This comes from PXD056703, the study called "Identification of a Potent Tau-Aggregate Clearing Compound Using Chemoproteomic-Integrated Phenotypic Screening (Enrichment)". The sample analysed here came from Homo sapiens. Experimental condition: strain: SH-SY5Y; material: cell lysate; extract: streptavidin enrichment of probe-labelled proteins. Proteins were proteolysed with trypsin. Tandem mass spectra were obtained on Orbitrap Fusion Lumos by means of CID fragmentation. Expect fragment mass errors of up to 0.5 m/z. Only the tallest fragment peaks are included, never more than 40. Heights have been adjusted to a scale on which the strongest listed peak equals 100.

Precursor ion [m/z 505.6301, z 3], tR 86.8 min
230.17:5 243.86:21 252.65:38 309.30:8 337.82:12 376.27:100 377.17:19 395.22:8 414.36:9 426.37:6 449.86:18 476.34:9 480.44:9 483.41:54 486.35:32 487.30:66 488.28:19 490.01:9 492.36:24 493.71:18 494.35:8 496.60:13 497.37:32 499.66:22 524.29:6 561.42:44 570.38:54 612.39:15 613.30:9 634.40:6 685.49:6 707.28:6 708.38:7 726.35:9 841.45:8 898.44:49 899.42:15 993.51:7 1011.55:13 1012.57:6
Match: RLDLDIDGLQK[+229.1629]
How sure: confident, 99%
Also possible: nothing close
Chemical formula: C63[13C]4H116N17[15N]O21
Theoretical neutral mass: 1513.8667 Da
Backbone bonds with an ion: 5 of 10
Protein: Centriolar coiled-coil protein of 110 kDa (CCP110, O43303)
Location: 587-597
Taxon: Homo sapiens
Precursor neutral mass: 1513.868 Da
Order taken from the database: R1-I6
Peak identities: y2++ 252.65, y3++ 309.30, y4++ 337.82, y1+ 376.27, y1+ M+1 377.17, y5++ 395.22, b8++ 449.86, y2-H2O+ 486.35, y2-NH3+ 487.30, y2-NH3+ M+1 488.28, b9-H2O++ 497.37, parent-H2O+++ 499.66, b10-H2O++ 561.42, b10++ 570.38, b6-H2O+ 708.38, b6+ 726.35, b7+ 841.45, b8+ 898.44, b8+ M+1 899.42, b9-H2O+ 993.51, b9+ 1011.55, b9+ M+1 1012.57